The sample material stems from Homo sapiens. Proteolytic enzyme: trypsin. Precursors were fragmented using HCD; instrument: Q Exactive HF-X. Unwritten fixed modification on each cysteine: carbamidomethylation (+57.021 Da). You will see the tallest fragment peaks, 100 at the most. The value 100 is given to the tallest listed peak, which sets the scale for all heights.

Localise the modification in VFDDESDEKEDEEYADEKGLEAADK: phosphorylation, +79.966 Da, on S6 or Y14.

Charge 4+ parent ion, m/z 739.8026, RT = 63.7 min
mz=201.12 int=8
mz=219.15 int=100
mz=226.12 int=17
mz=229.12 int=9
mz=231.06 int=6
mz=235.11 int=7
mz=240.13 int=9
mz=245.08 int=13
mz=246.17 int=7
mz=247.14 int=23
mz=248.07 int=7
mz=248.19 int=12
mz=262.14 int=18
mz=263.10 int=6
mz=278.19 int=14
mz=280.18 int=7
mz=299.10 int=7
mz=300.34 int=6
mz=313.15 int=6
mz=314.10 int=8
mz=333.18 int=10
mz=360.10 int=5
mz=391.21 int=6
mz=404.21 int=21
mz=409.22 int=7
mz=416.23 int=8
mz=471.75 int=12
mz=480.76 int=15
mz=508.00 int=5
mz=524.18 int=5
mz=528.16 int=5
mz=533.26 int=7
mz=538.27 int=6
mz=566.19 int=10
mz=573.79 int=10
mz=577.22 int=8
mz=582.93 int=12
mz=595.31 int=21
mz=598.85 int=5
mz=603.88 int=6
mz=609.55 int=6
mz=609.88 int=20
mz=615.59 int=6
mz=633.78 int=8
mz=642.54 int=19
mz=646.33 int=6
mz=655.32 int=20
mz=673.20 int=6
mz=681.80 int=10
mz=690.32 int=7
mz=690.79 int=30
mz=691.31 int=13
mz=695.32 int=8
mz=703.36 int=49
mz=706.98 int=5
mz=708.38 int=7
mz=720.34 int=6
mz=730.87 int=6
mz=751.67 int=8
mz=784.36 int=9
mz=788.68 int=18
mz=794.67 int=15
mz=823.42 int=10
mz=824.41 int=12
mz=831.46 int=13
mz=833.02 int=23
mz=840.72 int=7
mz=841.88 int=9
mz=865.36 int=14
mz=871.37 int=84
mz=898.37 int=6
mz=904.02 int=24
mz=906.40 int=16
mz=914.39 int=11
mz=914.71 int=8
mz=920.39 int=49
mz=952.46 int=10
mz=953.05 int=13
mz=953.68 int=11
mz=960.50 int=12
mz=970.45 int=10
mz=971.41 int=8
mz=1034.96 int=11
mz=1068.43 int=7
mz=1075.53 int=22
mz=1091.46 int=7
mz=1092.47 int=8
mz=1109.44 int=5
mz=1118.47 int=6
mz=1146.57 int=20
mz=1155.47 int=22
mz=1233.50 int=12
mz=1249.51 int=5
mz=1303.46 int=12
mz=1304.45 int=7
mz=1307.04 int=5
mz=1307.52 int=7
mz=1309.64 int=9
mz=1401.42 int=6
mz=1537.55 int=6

The site is S6: VFDDES[Phospho]DEKEDEEYADEKGLEAADK. Localization to S6 is in line with y12^2 at 655.32, y16^2 at 906.40 and y18^2 at 1034.96; localization to Y14 is not.

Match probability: 99%
Fragment ions: 219.15: a2, 247.14: b2, 262.14: y2, 333.18: y3, 360.10: DDE internal, 404.21: y4, 416.23: y8^2, 471.75: y9-18^2, 480.76: y9^2, 533.26: y5, 538.27: y10^2, 573.79: y11^2, 655.32: y12^2, 703.36: y7, 784.36: y14^2, 831.46: y8, 841.88: y15^2, 904.02: y23^3, 906.40: y16^2, 953.05: y24^3, 960.50: y9, 970.45: y17^2, 1034.96: y18^2, 1075.53: y10, 1146.57: y11, 1309.64: y12